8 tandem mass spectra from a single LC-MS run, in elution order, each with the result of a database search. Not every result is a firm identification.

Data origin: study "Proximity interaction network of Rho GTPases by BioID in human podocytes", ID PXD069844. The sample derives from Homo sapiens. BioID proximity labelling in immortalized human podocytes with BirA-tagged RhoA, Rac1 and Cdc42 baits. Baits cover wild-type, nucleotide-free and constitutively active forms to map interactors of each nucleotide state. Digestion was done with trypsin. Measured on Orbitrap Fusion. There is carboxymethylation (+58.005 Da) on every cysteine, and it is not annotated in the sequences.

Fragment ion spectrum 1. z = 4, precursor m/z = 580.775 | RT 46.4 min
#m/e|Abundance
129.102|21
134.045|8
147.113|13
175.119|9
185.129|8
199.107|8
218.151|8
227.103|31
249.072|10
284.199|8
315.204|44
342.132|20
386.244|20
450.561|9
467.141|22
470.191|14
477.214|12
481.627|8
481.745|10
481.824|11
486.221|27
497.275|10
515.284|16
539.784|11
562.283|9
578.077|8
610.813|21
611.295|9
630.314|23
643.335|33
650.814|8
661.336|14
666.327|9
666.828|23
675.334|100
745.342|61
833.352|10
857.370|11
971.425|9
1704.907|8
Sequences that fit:
  KM(+15.99)KLPEHPEGGEPEDDEAPAK 90%
Intensity explained: 71%
Organism: Homo sapiens
Residues the ladder does not order: K1-G11, P13-E14
Assigned peaks: 147.113 y1, 218.151 y2, 315.204 y3, 386.244 y4, 515.284 y5, 630.314 y6, 745.342 y7, 971.425 y9, 486.221 y9^2, 610.813 b11^2, 675.334 b12^2, 450.561 b12^3, 129.102 y1-H2O, 497.275 y5-H2O, 857.370 y8-NH3, 477.214 y9-H2O^2, 666.327 b12-H2O^2, 666.828 b12-NH3^2, 199.107 internal PE-CO, 227.103 internal PE, 342.132 internal PED, 470.191 internal PEGGE

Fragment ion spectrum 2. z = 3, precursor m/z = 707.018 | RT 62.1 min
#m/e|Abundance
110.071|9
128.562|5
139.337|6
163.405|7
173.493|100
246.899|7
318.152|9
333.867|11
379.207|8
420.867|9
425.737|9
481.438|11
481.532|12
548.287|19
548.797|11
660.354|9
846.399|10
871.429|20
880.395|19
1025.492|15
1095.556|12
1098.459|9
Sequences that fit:
  GLAHPPSYSNPPVYHGNSPK 60%
Assigned peaks: 1095.556 y10, 548.287 y10^2, 379.207 b4, 660.354 b7, 110.071 H immonium

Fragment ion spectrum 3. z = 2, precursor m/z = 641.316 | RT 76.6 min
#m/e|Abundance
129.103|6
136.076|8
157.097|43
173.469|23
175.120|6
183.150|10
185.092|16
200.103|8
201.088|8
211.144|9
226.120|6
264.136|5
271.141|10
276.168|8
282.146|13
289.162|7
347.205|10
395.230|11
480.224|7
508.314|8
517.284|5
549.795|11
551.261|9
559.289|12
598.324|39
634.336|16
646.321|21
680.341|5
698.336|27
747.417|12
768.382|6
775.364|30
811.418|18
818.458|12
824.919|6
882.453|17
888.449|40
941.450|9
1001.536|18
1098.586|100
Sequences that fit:
  EAAQAIFASM(+15.99)AR 90%
Intensity explained: 21%
Organism: Homo sapiens
Residues the ladder does not order: E1-A2, A3-Q4, S9-A11
Assigned peaks: 175.120 y1, 480.224 y4, 551.261 y5, 698.336 y6, 811.418 y7, 882.453 y8, 201.088 b2, 634.336 y6-CH4SO, 747.417 y7-CH4SO, 818.458 y8-CH4SO
Another precursor seems to contribute: SPPLLESPDATR, charge 2, m/z 641.84; its peaks: 185.092 b2, 276.168 y2, 282.146 b3, 347.205 y3, 395.230 b4, 508.314 b5, 559.289 y5, 646.321 y6, 775.364 y7, 888.449 y8, 1001.536 y9, 1098.586 y10

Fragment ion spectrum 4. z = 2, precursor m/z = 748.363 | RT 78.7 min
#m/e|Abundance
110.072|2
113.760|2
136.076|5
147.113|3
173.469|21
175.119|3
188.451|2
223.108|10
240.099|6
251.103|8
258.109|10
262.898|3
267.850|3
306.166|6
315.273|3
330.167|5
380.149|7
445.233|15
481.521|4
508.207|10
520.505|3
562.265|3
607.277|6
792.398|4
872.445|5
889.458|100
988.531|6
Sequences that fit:
  SYEQVPPQGFTSR 99%
Intensity explained: 77%
Organism: Homo sapiens
Residues the ladder does not order: S1-Y2, P7-S12
Assigned peaks: 175.119 y1, 792.398 y7, 889.458 y8, 445.233 y8^2, 988.531 y9, 251.103 b2, 380.149 b3, 508.207 b4, 607.277 b5, 872.445 y8-NH3, 223.108 a2, 240.099 internal EQ-H2O, 258.109 internal EQ, 136.076 Y immonium

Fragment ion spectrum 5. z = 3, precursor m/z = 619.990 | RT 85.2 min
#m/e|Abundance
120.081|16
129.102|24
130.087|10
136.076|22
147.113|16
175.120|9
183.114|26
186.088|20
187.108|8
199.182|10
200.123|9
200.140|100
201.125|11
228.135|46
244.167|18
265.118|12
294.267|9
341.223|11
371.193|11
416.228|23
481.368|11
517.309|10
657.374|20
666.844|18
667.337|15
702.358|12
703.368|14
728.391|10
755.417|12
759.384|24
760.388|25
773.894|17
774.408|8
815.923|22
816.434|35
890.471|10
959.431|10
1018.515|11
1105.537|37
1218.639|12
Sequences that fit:
  NLLNANLSEDEKEQLK 99%
Intensity explained: 57%
Organism: Homo sapiens
Residues the ladder does not order: N1-L2, E9-K12, E13-L15
Assigned peaks: 147.113 y1, 517.309 y4, 1018.515 y8, 1105.537 y9, 1218.639 y10, 666.844 y11^2, 702.358 y12^2, 759.384 y13^2, 815.923 y14^2, 228.135 b2, 341.223 b3, 129.102 y1-H2O, 130.087 y1-NH3, 200.140 a2, 183.114 internal LS-H2O, 186.088 internal NA, 201.125 internal LS, 371.193 internal EQL

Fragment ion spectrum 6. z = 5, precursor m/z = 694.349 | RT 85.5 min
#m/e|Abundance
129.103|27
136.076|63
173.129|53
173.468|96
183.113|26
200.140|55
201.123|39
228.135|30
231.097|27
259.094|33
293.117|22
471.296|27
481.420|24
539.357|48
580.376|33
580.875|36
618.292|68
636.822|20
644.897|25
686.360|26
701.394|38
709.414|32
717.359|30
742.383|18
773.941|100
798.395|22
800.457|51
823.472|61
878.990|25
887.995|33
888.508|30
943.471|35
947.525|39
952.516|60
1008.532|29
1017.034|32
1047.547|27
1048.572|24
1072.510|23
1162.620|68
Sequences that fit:
  VTEGTIREEQEYEEEVEEEPRPAAKPPVVK 90%
Intensity explained: 56%
Organism: Homo sapiens
Residues the ladder does not order: V1-T2, E3-E11, P20-K25, V28-K30
Assigned peaks: 173.129 y3^2, 539.357 y5, 580.376 y11^2, 644.897 y12^2, 709.414 y13^2, 773.941 y14^2, 823.472 y15^2, 887.995 y16^2, 952.516 y17^2, 1017.034 y18^2, 201.123 b2, 636.822 b11^2, 129.103 y1-H2O, 878.990 y16-H2O^2, 1008.532 y18-NH3^2, 183.113 b2-H2O, 200.140 internal AK, 231.097 internal TE, 259.094 internal EE, 293.117 internal EY, 136.076 Y immonium, 580.875 y11^2 13C

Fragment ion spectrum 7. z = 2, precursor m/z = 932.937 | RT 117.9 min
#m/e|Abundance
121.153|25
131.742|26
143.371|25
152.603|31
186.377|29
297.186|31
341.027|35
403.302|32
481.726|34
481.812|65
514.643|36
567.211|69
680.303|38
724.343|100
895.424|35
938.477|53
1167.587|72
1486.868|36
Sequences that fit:
  (-17.03)-QNEETLTQTISQYNGR 60%
Assigned peaks: 724.343 y6, 938.477 y8, 1167.587 y10, 567.211 b5-H2O

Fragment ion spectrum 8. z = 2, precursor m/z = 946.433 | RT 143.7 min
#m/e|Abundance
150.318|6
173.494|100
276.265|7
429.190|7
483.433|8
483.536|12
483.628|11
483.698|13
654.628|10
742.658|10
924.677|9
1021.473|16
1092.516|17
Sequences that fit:
  DLEEALEAGGCDLETLR 60%
Assigned peaks: 1021.473 y9, 1092.516 y10